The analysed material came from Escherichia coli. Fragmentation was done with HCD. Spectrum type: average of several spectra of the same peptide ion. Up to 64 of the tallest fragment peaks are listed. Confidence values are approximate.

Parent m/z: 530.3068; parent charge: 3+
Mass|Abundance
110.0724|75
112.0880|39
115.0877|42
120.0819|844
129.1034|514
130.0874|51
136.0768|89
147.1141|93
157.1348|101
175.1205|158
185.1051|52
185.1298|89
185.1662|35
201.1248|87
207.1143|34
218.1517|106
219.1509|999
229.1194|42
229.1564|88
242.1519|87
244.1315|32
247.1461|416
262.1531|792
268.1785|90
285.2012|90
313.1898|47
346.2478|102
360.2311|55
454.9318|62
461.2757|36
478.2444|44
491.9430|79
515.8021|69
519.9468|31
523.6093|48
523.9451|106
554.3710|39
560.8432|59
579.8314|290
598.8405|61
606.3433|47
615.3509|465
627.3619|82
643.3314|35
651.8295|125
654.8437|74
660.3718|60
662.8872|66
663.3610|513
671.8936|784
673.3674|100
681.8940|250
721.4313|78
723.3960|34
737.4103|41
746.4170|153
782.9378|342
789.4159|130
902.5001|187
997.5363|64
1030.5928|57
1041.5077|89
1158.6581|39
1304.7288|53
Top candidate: FVLAGAKLEQADKAK
Chance of being right: 99%
Explained intensity: 59% | Bond coverage: 12 of 14 | Order taken from the database: G5-A6, Q10-A11
What each peak is: 120.0819 [F immonium] | 129.1034 [y1-18] | 130.0874 [y1-17] | 147.1141 [y1] | 157.1348 [internal LA-28] | 185.1298 [internal LA] | 201.1248 [y2-17] | 218.1517 [y2] | 219.1509 [a2] | 242.1519 [internal LAG] | 244.1315 [internal DK] | 247.1461 [b2] | 313.1898 [internal LAGA] | 346.2478 [y3] | 360.2311 [b3] | 461.2757 [y4] | 515.8021 [y9^2+] | 579.8314 [y11^2+] | 606.3433 [y12-18^2+] | 615.3509 [y12^2+] | 660.3718 [y6] | 662.8872 [y13-18^2+] | 671.8936 [y13^2+] | 721.4313 [y14^2+] | 789.4159 [y7] | 902.5001 [y8] | 1030.5928 [y9] | 1158.6581 [y11]